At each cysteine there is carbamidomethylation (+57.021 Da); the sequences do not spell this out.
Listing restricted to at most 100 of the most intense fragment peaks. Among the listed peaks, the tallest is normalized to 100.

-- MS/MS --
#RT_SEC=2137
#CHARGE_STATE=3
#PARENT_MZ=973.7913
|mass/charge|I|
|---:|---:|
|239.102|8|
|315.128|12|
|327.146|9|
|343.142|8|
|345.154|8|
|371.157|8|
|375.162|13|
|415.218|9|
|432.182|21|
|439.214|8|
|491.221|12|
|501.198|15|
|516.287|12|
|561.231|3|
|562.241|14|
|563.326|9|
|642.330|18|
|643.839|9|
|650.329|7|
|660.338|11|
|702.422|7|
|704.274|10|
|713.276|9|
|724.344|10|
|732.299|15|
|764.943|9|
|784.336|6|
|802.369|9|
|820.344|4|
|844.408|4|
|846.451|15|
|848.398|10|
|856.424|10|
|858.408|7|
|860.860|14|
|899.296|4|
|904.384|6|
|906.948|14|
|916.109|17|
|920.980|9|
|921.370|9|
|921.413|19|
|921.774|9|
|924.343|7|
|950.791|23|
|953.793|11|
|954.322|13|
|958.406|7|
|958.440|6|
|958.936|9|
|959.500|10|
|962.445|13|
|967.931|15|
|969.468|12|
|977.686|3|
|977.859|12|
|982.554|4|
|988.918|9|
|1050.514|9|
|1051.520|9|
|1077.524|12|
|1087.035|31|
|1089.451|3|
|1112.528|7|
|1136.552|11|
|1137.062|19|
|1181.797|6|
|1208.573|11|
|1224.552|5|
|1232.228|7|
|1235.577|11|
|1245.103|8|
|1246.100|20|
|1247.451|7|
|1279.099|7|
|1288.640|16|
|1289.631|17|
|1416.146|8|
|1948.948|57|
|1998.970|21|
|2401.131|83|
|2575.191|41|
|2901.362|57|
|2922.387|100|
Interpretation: ASWSSETATWTVEAEHDGKPVTLTCR [strong, 90%]
Modifications: only the fixed ones
Molecular formula: C125H191N35O44S
Calculated monoisotopic mass: 2918.3505 Da
Mass error: +0.5 ppm
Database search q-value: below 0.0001
From protein: Cyclohexanone monooxygenase (CCNA_02652, A0A0H3CB53)
Species: Caulobacter vibrioides
Measured neutral mass: 2918.352 Da
Stretches of unproven order: A1-W3, T7-A8, V12-E15, H16-D17, G18-K19, P20-V21, T22-R26
Fragment annotation: y5 = 650.329, y7 = 846.451, y9++ = 516.287, y11++ = 642.330, y15++ = 856.424, y16++ = 906.948, y17 = 1998.970, y18++ = 1050.514, y20++ = 1136.552, y21 = 2401.131, y23 = 2575.191, b3 = 345.154, b4 = 432.182, b8 = 820.344, y7-NH3++ = 415.218, y19-NH3++ = 1077.524, y22-H2O++ = 1235.577, y23-H2O++ = 1279.099, y25-NH3++ = 1416.146, b3-H2O = 327.146, y20++ 13C = 1137.062

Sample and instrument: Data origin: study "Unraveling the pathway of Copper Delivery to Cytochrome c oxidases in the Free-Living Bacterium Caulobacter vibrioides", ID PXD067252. Species: Caulobacter vibrioides NA1000. Recorded for this sample: strain: NA1000; material: whole cells. Protein digestion was performed with trypsin. Instrument | timsTOF Pro.